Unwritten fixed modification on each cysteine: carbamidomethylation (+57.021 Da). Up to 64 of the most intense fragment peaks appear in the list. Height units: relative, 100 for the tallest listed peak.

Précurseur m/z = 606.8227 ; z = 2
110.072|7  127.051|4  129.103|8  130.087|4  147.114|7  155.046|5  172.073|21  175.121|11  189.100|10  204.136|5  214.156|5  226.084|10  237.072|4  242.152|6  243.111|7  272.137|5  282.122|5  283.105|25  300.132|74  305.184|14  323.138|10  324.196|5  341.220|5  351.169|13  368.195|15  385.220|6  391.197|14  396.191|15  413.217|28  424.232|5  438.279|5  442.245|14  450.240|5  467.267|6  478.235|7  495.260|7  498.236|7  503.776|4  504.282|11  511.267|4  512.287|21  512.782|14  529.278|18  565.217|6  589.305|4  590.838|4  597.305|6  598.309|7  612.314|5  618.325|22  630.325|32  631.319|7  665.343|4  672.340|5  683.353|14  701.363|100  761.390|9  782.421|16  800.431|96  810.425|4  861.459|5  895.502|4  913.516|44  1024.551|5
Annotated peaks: 110.072 [imm H] | 129.103 [y(1)-H2O] | 130.087 [y(1)-NH3] | 147.114 [y(1)] | 155.046 [b(2)-NH3] | 172.073 [b(2)] | 204.136 [y(2)] | 214.156 [internal QL-CO] | 242.152 [internal QL] | 243.111 [internal NQ] | 272.137 [a(3)] | 282.122 [b(3)-H2O] | 283.105 [b(3)-NH3] | 300.132 [b(3)] | 305.184 [y(3)] | 341.220 [internal QLV] | 385.220 [a(4)] | 396.191 [b(4)-NH3] | 413.217 [b(4)] | 424.232 [y(4)-H2O] | 442.245 [y(4)] | 495.260 [b(5)-NH3] | 511.267 [y(5)-H2O] | 512.287 [b(5)] | 512.782 [y(10)-NH3++] | 529.278 [y(5)] | 598.309 [prec-NH3++] | 612.314 [y(6)-H2O] | 630.325 [y(6)] | 683.353 [y(7)-H2O] | 701.363 [y(7)] | 782.421 [y(8)-H2O] | 800.431 [y(8)] | 895.502 [y(9)-H2O] | 913.516 [y(9)] | 1024.551 [y(10)-NH3]
Candidate: GNQLVATSHTGK
Match confidence: almost certain
Calculated monoisotopic mass: 1211.6258 Da; Precursor mass error: +4.1 ppm; Cleavages seen: 10 of 11; Organism: Homo sapiens; Order taken from the database: G1-N2

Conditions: This sample is of Homo sapiens origin. The fragments were produced by HCD.